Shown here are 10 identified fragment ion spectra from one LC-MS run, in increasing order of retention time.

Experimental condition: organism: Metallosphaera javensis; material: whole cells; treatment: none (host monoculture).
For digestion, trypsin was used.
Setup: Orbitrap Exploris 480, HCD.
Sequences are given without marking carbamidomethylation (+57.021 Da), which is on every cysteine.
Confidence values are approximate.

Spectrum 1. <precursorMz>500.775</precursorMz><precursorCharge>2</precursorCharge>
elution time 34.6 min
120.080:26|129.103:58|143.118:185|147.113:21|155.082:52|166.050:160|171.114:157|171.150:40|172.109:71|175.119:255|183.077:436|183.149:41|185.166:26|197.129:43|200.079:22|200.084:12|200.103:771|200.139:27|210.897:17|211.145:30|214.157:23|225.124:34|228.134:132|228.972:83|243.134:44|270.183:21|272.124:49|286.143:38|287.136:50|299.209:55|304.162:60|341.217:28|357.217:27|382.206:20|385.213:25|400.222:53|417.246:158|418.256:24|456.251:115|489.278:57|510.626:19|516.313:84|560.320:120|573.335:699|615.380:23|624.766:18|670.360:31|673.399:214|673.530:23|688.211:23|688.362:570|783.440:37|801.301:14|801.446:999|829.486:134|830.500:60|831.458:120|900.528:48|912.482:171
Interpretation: AQLDGVLER
Probability correct: 0.99
Molecular formula: C42H73N13O15 | Calculated monoisotopic mass: 999.5349 Da | Neutral mass: 999.535 Da
What each peak is: 801.45 -> y7, 200.10 -> b2, 573.34 -> y5, 688.36 -> y6, 183.08 -> b2-NH3, 175.12 -> y1, 912.48 -> y8-NH3, 417.25 -> y3, 456.25 -> y8-H2O^2+, 516.31 -> y4, 172.11 -> a2, 304.16 -> y2, 400.22 -> y3-NH3, 287.14 -> y2-NH3, 272.12 -> DGV internal, 243.13 -> LE internal, 783.44 -> y7-H2O, 225.12 -> LE-H2O internal, 270.18 -> GVL internal
Another precursor seems to contribute: VAGVLASVGAR (2+), giving 171.11 -> b2, 228.13 -> b3, 489.28 -> y5, 673.40 -> y7, 829.49 -> y9, 900.53 -> y10

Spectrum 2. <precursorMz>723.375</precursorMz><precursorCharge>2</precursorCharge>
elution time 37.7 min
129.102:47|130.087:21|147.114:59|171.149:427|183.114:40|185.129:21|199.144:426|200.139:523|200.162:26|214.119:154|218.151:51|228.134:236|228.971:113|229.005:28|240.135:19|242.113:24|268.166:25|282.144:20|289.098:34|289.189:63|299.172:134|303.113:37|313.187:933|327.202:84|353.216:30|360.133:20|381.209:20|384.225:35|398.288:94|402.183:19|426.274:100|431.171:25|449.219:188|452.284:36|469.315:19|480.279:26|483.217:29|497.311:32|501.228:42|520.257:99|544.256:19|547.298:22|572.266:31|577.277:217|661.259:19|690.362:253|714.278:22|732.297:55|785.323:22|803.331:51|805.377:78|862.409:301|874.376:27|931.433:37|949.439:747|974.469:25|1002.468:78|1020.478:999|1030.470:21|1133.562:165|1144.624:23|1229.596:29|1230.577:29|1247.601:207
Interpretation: VVNIASGDLGACAAK
Probability correct: 0.99
Molecular formula: C60H104N18O21S | Calculated monoisotopic mass: 1444.7344 Da | Neutral mass: 1444.735 Da
What each peak is: 1020.48 -> y11, 313.19 -> b3, 949.44 -> y10, 200.14 -> y2-H2O, 171.15 -> a2, 199.14 -> b2, 862.41 -> y9, 690.36 -> y7, 228.13 -> NI internal, 577.28 -> y6, 1247.60 -> y13, 449.22 -> y4, 1133.56 -> y12, 214.12 -> VN internal, 299.17 -> NIA internal, 426.27 -> b4, 520.26 -> y5, 327.20 -> VNI internal, 1002.47 -> y11-H2O, 289.19 -> y3, 147.11 -> y1, 218.15 -> y2, 129.10 -> y1-H2O, 931.43 -> y10-H2O, 303.11 -> ACA internal, 289.10 -> GAC internal, 497.31 -> b5, 1229.60 -> y13-H2O, 1230.58 -> y13-NH3, 480.28 -> b5-NH3, 130.09 -> y1-NH3, 185.13 -> IA internal, 360.13 -> GACA internal, 402.18 -> LGAC internal, 469.32 -> a5

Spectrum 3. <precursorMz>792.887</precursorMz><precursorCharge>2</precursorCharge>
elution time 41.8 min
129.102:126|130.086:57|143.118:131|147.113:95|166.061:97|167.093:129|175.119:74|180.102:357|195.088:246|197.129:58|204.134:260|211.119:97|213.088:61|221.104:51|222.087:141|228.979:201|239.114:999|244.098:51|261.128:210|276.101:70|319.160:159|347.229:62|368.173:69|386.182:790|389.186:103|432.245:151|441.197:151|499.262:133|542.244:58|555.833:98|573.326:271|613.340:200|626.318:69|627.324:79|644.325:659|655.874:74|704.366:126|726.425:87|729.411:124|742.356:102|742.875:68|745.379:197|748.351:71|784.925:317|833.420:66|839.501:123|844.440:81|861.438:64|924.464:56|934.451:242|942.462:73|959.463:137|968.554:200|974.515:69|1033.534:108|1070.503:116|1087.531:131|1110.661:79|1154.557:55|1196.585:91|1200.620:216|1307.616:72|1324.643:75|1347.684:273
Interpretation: IM[Oxidation]QYVTEMPETVK
Probability correct: 0.99
Molecular formula: C69H113N15O23S2 | Calculated monoisotopic mass: 1583.7575 Da | Neutral mass: 1583.759 Da
What each peak is: 573.33 -> y5, 934.45 -> y8, 261.13 -> b2, 704.37 -> y6, 129.10 -> y1-H2O, 1033.53 -> y9, 389.19 -> b3, 147.11 -> y1, 1196.59 -> y10, 1324.64 -> y11, 1307.62 -> y11-NH3, 833.42 -> y7, 347.23 -> y3, 197.13 -> b2-CH4SO, 130.09 -> y1-NH3

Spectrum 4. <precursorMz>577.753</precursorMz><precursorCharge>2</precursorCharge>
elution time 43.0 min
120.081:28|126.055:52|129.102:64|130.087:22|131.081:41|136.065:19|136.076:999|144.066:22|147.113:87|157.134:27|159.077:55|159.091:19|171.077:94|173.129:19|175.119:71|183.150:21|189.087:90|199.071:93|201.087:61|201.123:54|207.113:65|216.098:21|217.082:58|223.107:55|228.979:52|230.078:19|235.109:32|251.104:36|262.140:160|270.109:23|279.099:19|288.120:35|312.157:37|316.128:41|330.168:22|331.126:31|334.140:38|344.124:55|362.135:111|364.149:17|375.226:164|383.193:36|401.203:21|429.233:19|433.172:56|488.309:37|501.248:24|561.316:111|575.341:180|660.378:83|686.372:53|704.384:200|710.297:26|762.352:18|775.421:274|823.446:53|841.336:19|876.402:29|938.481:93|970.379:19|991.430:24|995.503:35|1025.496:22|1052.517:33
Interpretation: ALEMMMTGDR
Probability correct: 0.90
Molecular formula: C45H79N13O16S3 | Calculated monoisotopic mass: 1153.4930 Da | Neutral mass: 1153.491 Da
What each peak is: 175.12 -> y1, 157.13 -> a2, 710.30 -> y6, 970.38 -> y8, 841.34 -> y7
Another precursor seems to contribute: TGGDYVWISR (2+), giving 159.08 -> b2, 216.10 -> b3, 331.13 -> b4, 561.32 -> y4, 660.38 -> y5, 823.45 -> y6, 1052.52 -> y9

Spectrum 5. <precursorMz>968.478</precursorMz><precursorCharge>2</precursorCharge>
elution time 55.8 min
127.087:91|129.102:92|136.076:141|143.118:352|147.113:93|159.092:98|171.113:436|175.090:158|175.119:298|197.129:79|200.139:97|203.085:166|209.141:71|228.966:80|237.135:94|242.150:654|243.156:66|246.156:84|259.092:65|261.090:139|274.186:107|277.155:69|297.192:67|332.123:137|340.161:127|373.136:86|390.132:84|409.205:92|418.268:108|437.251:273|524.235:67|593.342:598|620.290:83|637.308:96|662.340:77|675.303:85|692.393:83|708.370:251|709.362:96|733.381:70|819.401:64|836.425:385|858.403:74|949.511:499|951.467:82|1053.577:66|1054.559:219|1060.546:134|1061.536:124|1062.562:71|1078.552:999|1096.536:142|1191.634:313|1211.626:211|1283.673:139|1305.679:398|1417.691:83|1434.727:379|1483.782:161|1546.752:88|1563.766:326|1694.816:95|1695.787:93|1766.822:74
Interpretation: AVAMEENIELQDGVYVR
Probability correct: 0.99
Molecular formula: C83H134N22O29S | Calculated monoisotopic mass: 1934.9408 Da | Neutral mass: 1934.941 Da
What each peak is: 1078.55 -> y9, 242.15 -> b3, 593.34 -> y5, 949.51 -> y8, 171.11 -> b2, 1305.68 -> y11, 836.43 -> y7, 1434.73 -> y12, 143.12 -> a2, 1563.77 -> y13, 1191.63 -> y10, 175.12 -> y1, 437.25 -> y3, 708.37 -> y6, 203.09 -> AM internal, 175.09 -> AM-CO internal, 136.08 -> Y immonium, 261.09 -> ME internal, 1060.55 -> y9-H2O, 1061.54 -> y9-NH3, 274.19 -> y2, 1694.82 -> y14, 1546.75 -> y13-NH3, 373.14 -> EEN internal, 390.13 -> MEE internal, 1417.69 -> y12-NH3, 858.40 -> b8, 259.09 -> EE internal, 819.40 -> y7-NH3

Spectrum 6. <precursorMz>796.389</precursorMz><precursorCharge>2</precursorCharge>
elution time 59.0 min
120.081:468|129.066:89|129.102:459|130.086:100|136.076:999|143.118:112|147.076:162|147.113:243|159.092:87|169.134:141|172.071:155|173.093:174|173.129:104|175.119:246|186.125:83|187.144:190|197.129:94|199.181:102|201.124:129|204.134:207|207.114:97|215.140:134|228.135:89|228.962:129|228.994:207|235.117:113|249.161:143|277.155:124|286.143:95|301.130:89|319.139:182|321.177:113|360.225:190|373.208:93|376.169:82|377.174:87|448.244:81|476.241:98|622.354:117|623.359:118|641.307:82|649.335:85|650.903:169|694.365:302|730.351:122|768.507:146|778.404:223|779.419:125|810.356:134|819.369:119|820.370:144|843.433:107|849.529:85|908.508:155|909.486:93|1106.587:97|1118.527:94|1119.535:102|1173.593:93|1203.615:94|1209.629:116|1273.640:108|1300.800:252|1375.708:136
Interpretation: NGFTDTLIM[Oxidation]SYSVK
Probability correct: 0.90
Molecular formula: C70H110N16O24S | Calculated monoisotopic mass: 1590.7600 Da | Neutral mass: 1590.763 Da
What each peak is: 136.08 -> Y immonium, 120.08 -> F immonium, 129.10 -> y1-H2O, 147.11 -> y1, 319.14 -> b3, 172.07 -> b2, 730.35 -> y6, 1273.64 -> y11, 843.43 -> y7, 130.09 -> y1-NH3, 301.13 -> b3-H2O

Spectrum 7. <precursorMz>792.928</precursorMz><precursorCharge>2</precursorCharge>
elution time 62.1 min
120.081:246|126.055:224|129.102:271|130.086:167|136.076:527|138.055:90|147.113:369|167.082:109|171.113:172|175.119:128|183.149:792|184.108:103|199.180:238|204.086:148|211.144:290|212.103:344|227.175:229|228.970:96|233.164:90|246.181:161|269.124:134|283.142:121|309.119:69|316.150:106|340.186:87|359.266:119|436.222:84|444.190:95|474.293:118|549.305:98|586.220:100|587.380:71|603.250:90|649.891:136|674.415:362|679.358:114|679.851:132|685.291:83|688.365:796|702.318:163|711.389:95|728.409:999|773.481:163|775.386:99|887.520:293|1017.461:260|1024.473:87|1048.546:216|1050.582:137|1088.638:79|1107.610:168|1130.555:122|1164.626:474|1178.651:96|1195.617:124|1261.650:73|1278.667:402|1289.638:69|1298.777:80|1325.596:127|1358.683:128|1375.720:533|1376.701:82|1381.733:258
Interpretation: LLYFGGSQAVIGTMK
Probability correct: 0.90
Molecular formula: C73H117N17O20S | Calculated monoisotopic mass: 1583.8382 Da | Neutral mass: 1583.841 Da
What each peak is: 136.08 -> Y immonium, 147.11 -> y1, 129.10 -> y1-H2O, 120.08 -> F immonium, 199.18 -> a2, 227.18 -> b2, 1048.55 -> y11, 130.09 -> y1-NH3, 679.85 -> y13^2+, 1358.68 -> y13, 1195.62 -> y12, 549.31 -> y5, 436.22 -> y4

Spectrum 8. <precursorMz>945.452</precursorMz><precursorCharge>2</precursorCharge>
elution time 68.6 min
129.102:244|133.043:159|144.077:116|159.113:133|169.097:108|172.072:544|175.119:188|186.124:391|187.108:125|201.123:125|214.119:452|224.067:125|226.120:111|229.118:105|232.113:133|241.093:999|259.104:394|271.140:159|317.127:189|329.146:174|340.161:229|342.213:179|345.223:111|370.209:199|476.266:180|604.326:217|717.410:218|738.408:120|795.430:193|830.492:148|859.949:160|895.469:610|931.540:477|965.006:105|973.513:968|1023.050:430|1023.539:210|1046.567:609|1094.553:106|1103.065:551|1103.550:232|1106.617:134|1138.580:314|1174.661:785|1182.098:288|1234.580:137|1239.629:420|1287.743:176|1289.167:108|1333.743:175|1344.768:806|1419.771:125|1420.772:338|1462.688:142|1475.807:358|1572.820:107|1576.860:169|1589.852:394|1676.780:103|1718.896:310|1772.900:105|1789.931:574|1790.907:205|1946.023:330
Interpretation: NVDVDIDMETQWSPLK
Probability correct: 0.90
Molecular formula: C82H128N20O29S | Calculated monoisotopic mass: 1888.8877 Da | Neutral mass: 1888.889 Da
What each peak is: 214.12 -> b2, 186.12 -> a2, 129.10 -> y1-H2O, 329.15 -> b3, 1462.69 -> y12, 1234.58 -> y10, 1676.78 -> y14

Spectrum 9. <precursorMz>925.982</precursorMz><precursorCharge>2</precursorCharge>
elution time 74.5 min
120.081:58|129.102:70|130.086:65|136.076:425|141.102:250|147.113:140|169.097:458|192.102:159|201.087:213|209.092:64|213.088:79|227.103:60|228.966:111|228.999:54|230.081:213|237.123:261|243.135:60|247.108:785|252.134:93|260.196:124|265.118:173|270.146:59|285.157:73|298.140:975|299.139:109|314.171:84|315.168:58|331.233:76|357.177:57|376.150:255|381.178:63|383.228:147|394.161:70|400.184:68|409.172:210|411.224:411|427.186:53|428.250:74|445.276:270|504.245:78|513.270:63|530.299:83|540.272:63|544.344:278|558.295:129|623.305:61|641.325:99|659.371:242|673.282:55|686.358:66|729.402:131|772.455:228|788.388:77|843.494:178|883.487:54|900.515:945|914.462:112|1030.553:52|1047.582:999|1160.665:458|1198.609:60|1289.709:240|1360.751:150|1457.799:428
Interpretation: YTEPAELFGALDVNALK
Probability correct: 0.99
Molecular formula: C85H131N19O27 | Calculated monoisotopic mass: 1849.9462 Da | Neutral mass: 1849.949 Da
What each peak is: 1047.58 -> y10, 298.14 -> EPA internal, 900.52 -> y9, 247.11 -> b2-H2O, 169.10 -> PA internal, 1160.67 -> y11, 1457.80 -> y14, 136.08 -> Y immonium, 411.22 -> PAEL internal, 544.34 -> y5, 445.28 -> y4, 237.12 -> a2, 376.15 -> b3-H2O, 141.10 -> PA-CO internal, 659.37 -> y6, 1289.71 -> y12, 772.46 -> y7, 201.09 -> AE internal, 843.49 -> y8, 265.12 -> b2, 1360.75 -> y13, 147.11 -> y1, 729.40 -> y14^2+, 558.30 -> PAELF internal, 260.20 -> y2, 314.17 -> AEL internal, 331.23 -> y3, 428.25 -> y4-NH3, 285.16 -> VNA internal, 129.10 -> y1-H2O, 394.16 -> b3, 400.18 -> DVNA internal, 130.09 -> y1-NH3, 209.09 -> EP-H2O internal, 243.14 -> EL internal, 227.10 -> EP internal, 120.08 -> F immonium, 357.18 -> GALD internal, 673.28 -> b6-H2O, 883.49 -> y9-NH3, 1030.55 -> y10-NH3

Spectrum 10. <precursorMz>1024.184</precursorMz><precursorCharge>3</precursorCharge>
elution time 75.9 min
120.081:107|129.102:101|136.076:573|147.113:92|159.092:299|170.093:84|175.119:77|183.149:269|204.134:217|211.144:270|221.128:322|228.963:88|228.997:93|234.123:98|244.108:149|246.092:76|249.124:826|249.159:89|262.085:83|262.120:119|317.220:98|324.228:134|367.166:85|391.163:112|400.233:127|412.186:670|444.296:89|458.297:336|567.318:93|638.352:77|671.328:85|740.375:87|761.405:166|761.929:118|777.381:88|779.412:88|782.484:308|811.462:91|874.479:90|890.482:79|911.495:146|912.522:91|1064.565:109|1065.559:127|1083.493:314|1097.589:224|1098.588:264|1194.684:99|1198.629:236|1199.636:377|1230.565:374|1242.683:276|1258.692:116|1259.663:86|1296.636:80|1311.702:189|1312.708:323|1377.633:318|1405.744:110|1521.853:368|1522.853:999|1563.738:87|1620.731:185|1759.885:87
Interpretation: NM[Oxidation]GTIGGVISHLDPAADYPASLIAMDAVVR
Probability correct: 0.90
Molecular formula: C133H216N36O43S2 | Calculated monoisotopic mass: 3069.5263 Da | Neutral mass: 3069.530 Da
What each peak is: 136.08 -> Y immonium, 1242.68 -> y12, 761.41 -> y7, 1405.74 -> y13, 874.48 -> y8, 444.30 -> y4, 1759.89 -> y17, 740.38 -> b15^2+, 262.09 -> b2, 175.12 -> y1
Another precursor seems to contribute: LAGWGWFFGDEGSASYIGK (2+), giving 147.11 -> y1, 204.13 -> y2, 317.22 -> y3, 638.35 -> y6, 671.33 -> b6, 1083.49 -> y11, 1230.57 -> y12, 1377.63 -> y13, 1620.73 -> y15